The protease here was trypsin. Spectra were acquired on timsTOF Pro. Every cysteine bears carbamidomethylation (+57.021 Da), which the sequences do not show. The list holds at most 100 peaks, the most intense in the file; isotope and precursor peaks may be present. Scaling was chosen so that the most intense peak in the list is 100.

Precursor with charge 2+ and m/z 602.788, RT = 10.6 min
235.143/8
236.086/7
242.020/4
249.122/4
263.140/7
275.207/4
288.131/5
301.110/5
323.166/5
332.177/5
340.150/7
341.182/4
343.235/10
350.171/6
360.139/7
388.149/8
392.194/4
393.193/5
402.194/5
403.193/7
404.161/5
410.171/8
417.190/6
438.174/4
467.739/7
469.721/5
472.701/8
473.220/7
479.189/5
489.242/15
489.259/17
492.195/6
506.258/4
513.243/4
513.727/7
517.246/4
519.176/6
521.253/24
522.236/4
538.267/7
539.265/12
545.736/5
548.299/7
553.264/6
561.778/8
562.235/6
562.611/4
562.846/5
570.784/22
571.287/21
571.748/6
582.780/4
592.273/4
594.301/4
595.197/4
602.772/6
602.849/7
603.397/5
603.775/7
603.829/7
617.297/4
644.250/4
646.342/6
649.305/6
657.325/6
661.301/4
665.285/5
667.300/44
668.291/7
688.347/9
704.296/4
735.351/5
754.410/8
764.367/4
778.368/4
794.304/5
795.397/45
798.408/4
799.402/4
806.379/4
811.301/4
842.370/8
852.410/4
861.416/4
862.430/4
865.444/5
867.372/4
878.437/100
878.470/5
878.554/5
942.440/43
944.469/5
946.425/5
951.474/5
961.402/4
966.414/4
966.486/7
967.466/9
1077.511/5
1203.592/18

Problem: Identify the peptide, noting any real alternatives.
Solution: YVM[Oxidation]KEEFSR
P(correct): 99%
Close rivals: none

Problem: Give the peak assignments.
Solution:
795.40	y6+
942.44	y7+
521.25	y8++
263.14	b2+
410.17	b3+
538.27	b4+
667.30	b5+
392.19	y3-NH3+
778.37	y6-NH3+
878.44	y7-CH4SO+
649.31	b5-H2O+
235.14	a2+
570.78	precursor-CH4SO++
571.29	precursor-CH4SO++ M+1

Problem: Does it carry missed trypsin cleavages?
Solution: Cleavage was missed after K4, for a total of 1.

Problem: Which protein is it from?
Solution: Protein disulfide-isomerase (LOC113043347, A0A6P6JDW2, Carassius auratus), residues 326 to 334; number of other genes with the same peptide: 14.

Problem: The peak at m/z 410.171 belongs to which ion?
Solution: Ion: b3+. m/z: 410.171. Corresponds to the first 3 residues (YVM), charge 1+.

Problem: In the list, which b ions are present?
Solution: b2, b3, b4 and b5.